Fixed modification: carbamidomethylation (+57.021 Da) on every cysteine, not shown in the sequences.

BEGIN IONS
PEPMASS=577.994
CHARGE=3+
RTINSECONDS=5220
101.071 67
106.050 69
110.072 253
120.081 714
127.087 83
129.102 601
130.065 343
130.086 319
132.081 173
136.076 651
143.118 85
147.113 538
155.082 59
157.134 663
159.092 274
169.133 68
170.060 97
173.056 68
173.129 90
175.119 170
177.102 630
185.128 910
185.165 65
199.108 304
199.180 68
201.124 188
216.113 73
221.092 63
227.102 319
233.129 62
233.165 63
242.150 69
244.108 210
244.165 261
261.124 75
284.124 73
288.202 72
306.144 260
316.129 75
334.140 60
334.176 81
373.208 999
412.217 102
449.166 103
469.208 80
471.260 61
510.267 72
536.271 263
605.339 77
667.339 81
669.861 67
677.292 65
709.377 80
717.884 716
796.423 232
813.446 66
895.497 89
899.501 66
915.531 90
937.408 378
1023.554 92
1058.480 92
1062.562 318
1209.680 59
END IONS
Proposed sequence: LAIPEGKQVFLYPEK, 0.99
Chemical formula: C83H130N18O22; Source protein: Apolipoprotein B-100 (APOB, P04114); Measured neutral mass: 1730.960 Da; Order not shown by the fragments: L1-A2, P4-K7, F10-L11, P13-E14
Identified fragments: {"Q immonium": 101.071, "F immonium": 120.081, "y1-H2O+": 129.102, "y1-NH3+": 130.086, "Y immonium": 136.076, "y1+": 147.113, "a2+": 157.134, "b2+": 185.128, "int. PE-CO": 199.108, "int. PE": 227.102, "int. YP-CO": 233.129, "int. YP": 261.124, "int. PEG": 284.124, "y3+": 373.208, "int. PEGK": 412.217, "y4+": 536.271, "y12-NH3++": 709.377, "y12++": 717.884, "y6+": 796.423, "y7+": 895.497, "y8+": 1023.554}

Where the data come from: Species: Homo sapiens. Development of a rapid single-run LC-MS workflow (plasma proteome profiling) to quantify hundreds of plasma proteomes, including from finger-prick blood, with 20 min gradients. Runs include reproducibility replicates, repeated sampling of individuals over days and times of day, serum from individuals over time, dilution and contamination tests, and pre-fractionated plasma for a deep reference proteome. Experimental condition: extract: depleted plasma, basic reversed-phase peptide fraction; fraction: 3. The proteins underwent trypsin digestion. Precursors were fragmented using HCD.